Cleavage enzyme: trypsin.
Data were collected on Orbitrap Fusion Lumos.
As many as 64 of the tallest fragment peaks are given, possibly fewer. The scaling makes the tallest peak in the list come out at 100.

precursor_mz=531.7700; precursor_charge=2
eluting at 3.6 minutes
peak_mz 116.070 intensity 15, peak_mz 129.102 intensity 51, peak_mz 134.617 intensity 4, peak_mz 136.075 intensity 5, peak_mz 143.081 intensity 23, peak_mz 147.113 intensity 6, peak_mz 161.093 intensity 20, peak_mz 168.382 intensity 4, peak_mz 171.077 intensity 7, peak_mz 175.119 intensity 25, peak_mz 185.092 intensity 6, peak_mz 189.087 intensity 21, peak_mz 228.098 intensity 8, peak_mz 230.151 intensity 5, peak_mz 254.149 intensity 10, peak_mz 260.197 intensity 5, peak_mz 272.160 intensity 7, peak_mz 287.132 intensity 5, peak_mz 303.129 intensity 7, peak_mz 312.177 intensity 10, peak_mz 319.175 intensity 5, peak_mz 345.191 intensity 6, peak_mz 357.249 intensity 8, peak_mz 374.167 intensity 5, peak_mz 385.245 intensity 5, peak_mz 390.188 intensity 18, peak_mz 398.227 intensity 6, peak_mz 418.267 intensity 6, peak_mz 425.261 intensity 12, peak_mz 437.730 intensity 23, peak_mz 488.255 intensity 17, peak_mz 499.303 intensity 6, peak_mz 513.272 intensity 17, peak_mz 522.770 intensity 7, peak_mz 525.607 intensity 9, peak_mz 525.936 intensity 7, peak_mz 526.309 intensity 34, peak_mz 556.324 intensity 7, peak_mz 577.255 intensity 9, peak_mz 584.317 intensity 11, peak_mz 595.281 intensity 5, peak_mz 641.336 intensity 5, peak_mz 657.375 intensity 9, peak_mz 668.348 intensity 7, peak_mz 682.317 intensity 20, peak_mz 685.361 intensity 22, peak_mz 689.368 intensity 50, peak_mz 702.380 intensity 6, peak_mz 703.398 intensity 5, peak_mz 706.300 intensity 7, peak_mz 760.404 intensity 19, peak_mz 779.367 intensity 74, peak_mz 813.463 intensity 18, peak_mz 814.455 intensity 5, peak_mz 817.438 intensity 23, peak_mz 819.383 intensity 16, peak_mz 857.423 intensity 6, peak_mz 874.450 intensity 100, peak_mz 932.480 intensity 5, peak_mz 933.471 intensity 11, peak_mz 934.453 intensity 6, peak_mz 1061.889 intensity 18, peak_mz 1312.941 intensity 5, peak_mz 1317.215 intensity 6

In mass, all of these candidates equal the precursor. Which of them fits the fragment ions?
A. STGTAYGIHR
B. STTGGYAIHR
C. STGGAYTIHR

Best fit: C
How many b and y ions match? 8 for A, 7 for B and 14 for C.

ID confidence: secure
Annotation:
874.450: y8
689.368: y5
526.309: y4
175.119: y1
817.438: y7
437.730: y8++
189.087: b2
161.093: a2
760.404: y6
488.255: y9++
425.261: y3
312.177: y2
228.098: b3-H2O
171.077: b2-H2O
522.770: precursor-H2O++
303.129: b4
345.191: y5++
857.423: y8-NH3
136.075: immonium Y
287.132: int TGGA
374.167: b5